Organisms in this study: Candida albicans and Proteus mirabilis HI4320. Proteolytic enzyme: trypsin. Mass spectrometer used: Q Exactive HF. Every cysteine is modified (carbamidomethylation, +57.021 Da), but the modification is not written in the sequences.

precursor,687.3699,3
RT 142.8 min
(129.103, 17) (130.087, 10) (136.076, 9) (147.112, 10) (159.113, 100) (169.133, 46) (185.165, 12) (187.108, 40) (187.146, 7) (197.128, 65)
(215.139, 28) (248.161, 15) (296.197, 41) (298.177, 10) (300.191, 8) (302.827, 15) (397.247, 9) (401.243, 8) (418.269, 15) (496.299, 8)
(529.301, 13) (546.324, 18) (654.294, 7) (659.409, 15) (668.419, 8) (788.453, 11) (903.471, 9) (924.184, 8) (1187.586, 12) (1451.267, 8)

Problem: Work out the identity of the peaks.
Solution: 147.112 (y1 +K); 248.161 (y2 +T); 418.269 (y4 +GL); 546.324 (y5 +Q); 659.409 (y6 +I); 788.453 (y7 +E); 903.471 (y8 +D); 187.108 (b2 +SV); 300.191 (b3 +L); 401.243 (b4 +T); 129.103 (y1-H2O); 130.087 (y1-NH3); 529.301 (y5-NH3); 1187.586 (y11-CH4SO); 159.113 (a2); 169.133 (int PV-CO); 187.146 (int LT-CO); 197.128 (int PV); 215.139 (int LT); 296.197 (int PVV); 298.177 (int TPV); 397.247 (int TPVV)

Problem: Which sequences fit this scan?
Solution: SVLTPVVISNM(+15.99)DEIQGLTK 99%

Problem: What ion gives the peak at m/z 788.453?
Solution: m/z 788.453 is y7: the last 7 residues (EIQGLTK), charge 1+.

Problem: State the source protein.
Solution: PTS system glucose-specific EIIA component (crr, B4EZR8, Proteus mirabilis), residues 134 to 152.